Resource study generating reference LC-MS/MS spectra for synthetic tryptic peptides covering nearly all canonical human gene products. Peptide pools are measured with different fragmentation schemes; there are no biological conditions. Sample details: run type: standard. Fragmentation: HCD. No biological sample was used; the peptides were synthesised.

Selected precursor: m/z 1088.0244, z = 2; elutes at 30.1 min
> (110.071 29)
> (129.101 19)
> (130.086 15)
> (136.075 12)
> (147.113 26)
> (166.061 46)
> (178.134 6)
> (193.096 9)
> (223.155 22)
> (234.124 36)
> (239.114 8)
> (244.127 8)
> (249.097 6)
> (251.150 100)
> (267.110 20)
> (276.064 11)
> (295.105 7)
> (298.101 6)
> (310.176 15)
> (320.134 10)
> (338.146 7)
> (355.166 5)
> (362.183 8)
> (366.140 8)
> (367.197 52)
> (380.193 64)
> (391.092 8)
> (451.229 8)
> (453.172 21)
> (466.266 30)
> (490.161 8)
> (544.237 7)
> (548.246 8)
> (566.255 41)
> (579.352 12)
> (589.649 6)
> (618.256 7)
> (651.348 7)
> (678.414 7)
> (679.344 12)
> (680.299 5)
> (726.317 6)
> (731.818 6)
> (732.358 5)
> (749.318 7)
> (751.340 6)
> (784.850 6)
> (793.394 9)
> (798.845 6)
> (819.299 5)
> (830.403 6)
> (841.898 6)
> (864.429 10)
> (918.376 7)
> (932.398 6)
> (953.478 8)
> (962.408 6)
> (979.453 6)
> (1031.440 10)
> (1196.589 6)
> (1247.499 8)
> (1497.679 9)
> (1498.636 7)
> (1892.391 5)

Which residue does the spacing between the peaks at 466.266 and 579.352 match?
With a residue mass of 113.084, leucine or isoleucine (L/I) matches the gap of 113.086.

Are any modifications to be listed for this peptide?
The answer is yes: carbamidomethylation on C12.

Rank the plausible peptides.
IHEADINADKDC(cam)DVLVGYK
Match probability: 0.99

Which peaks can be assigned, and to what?
110.071 -> H immonium; 129.101 -> y1-H2O+; 130.086 -> y1-NH3+; 136.075 -> Y immonium; 147.113 -> y1+; 223.155 -> a2+; 239.114 -> internal-HE-CO; 244.127 -> internal-DK; 249.097 -> internal-HE-H2O; 251.150 -> b2+; 267.110 -> internal-HE; 276.064 -> internal-DC(cam); 310.176 -> y2+; 320.134 -> internal-HEA-H2O; 338.146 -> internal-HEA; 362.183 -> b3-H2O+; 367.197 -> y3+; 380.193 -> b3+; 391.092 -> internal-DC(cam)D; 451.229 -> b4+; 453.172 -> internal-HEAD; 466.266 -> y4+; 490.161 -> internal-DC(cam)DV; 548.246 -> b5-H2O+; 566.255 -> b5+; 579.352 -> y5+; 651.348 -> a6+; 678.414 -> y6+; 679.344 -> b6+; 749.318 -> b13++; 793.394 -> b7+; 798.845 -> b14++; 864.429 -> b8+; 953.478 -> y8+; 962.408 -> b9-NH3+; 979.453 -> b9+; 1196.589 -> y10+

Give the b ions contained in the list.
b2, b3, b4, b5, b6, b7, b8, b9, b13 and b14.

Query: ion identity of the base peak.
m/z 251.150 is b2+: the first 2 residues (IH), charge 1+.

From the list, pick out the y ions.
y1, y2, y3, y4, y5, y6, y8 and y10.